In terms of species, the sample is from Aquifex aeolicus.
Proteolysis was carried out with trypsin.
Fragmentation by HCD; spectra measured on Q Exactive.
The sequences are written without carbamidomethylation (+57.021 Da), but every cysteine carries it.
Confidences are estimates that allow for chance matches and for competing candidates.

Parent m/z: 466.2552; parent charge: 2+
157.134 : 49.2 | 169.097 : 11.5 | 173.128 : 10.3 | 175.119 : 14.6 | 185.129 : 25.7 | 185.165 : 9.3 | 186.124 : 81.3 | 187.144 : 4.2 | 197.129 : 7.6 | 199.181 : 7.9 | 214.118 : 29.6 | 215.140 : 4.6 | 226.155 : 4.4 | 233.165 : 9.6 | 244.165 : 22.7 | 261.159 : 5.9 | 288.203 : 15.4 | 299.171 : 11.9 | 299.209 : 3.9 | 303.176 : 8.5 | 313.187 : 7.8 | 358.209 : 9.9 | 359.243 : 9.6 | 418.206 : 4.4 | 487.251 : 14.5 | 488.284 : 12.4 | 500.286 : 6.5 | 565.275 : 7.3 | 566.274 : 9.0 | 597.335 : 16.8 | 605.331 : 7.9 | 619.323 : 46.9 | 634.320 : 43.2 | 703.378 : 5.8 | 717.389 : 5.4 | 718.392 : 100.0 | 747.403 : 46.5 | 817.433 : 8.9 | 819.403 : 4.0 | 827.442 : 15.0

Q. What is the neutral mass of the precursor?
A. Applying (m/z − 1.00728) × 2 yields 930.496 Da.

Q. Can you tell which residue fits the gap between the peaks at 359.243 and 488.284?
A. They sit 129.041 apart, and that matches glutamate (E) (residue mass 129.043).

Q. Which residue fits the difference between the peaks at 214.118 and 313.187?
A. For a gap of 99.069, the match is valine (V), with residue mass 99.068.

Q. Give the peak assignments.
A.
175.12 y1+
288.20 y2+
359.24 y3+
488.28 y4+
619.32 y5+
718.39 y6+
214.12 b2+
313.19 b3+
186.12 a2+

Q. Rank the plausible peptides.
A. NVVMEALR [very high, 99%]
Probable co-eluting peptide: ALLFENPK [z=2] - b2+ 185.13, y2+ 244.17, y3+ 358.21, y4+ 487.25, y5+ 634.32, y6+ 747.40